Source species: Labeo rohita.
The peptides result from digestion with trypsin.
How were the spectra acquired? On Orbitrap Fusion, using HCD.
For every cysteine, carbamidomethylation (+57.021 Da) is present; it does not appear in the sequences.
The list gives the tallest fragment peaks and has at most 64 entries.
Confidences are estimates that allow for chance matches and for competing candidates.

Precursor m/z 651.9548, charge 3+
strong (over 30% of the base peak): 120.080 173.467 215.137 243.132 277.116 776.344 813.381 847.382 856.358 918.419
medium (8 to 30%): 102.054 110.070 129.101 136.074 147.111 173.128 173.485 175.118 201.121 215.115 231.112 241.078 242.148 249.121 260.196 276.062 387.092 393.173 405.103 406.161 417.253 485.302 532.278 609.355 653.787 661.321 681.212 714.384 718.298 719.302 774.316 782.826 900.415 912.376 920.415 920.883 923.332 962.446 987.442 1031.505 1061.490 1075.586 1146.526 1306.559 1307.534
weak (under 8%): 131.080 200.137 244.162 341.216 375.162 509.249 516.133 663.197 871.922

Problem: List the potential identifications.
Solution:
1) IEFEECDIAADEDNRK | 0.99

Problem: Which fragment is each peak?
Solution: a2 = 215.137; y8 = 918.419; b2 = 243.132; y7 = 847.382; y14++ = 856.358; y6 = 776.344; Imm-F = 120.080; int EF = 277.116; y5 = 661.321; int EF-CO = 249.121; y10 = 1146.526; y9 = 1031.505; y3 = 417.253; y11++ = 653.787; y13++ = 782.826; y15++ = 920.883; y8-H2O = 900.415; int ECD-H2O = 387.092; y12++ = 718.298; y11 = 1306.559; y1-H2O = 129.101; y15-NH3++ = 912.376; int CD = 276.062; Imm-E = 102.054; y4 = 532.278; y1 = 147.111; b7 = 923.332; y13-NH3++ = 774.316; int ECD = 405.103

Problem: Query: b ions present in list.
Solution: b2 and b7.

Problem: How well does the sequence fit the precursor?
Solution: The error is +0.2 ppm relative to the theoretical m/z of 651.9547.

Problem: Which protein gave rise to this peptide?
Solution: SH3 domain-binding glutamic acid-rich-like protein (ROHU_011789, A0A498LJ34), residues 32 to 47; the same sequence is also encoded elsewhere (other genes: 1).